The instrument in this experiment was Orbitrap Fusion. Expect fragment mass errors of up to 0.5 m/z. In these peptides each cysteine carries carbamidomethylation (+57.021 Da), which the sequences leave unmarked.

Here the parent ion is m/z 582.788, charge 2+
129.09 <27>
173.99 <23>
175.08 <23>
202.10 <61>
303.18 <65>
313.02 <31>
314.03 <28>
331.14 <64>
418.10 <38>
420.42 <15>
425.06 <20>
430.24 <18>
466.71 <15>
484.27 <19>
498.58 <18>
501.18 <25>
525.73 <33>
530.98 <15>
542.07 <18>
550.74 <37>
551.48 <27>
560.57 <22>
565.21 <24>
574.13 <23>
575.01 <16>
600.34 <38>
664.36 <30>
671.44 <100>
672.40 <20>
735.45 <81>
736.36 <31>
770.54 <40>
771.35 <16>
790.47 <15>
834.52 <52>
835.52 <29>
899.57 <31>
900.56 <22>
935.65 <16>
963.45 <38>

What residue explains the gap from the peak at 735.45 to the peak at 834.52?
The difference is 99.07, which corresponds to valine (V), residue mass 99.07.

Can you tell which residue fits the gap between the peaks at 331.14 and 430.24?
Delta = 99.10; match: valine (V) (residue mass 99.07).

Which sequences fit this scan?
NSEVAVM(+15.99)DKR (very strong, 99%)

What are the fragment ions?
175.08  y1
303.18  y2
565.21  y4
664.36  y5
735.45  y6
834.52  y7
963.45  y8
525.73  y9++
202.10  b2
331.14  b3
430.24  b4
501.18  b5
600.34  b6
313.02  b3-H2O
484.27  b5-NH3
173.99  a2
418.10  y3 or y7++
736.36  y6 13C
835.52  y7 13C

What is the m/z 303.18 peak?
mz=303.18; ion=y2; description=the last 2 residues (KR), charge 1+